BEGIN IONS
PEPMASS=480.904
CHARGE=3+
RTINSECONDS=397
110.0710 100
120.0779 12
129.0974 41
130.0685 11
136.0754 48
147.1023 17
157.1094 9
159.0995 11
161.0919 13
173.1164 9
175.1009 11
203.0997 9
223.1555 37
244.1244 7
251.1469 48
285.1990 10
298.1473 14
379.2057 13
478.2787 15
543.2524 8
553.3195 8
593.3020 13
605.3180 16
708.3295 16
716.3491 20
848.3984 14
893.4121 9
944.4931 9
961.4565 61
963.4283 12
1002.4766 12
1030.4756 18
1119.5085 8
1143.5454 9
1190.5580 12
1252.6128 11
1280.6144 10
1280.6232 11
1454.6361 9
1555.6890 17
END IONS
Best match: HLAGVDDQGHLHAA
Assignment confidence: firm
Elemental formula: C61H93N21O20; Share of listed intensity explained: 57%; Backbone bonds with an ion: 11 of 13; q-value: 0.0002; Measured neutral mass: 1439.690 Da; Cleavage: one end was not made by the enzyme; Stretches of unproven order: H1-L2
What each peak is:
imm. H 110.0710
y2 161.0919
a2 223.1555
b2 251.1469
y3 298.1473
b4 379.2057
b5 478.2787
b6 593.3020
y6 605.3180
b7 708.3295
y7-NH3 716.3491
y8 848.3984
b9 893.4121
y9 963.4283
a10 1002.4766
b10 1030.4756
y11 1119.5085
b11 1143.5454
y12 1190.5580
a12 1252.6128
b12 1280.6144

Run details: Proteolysis: trypsin.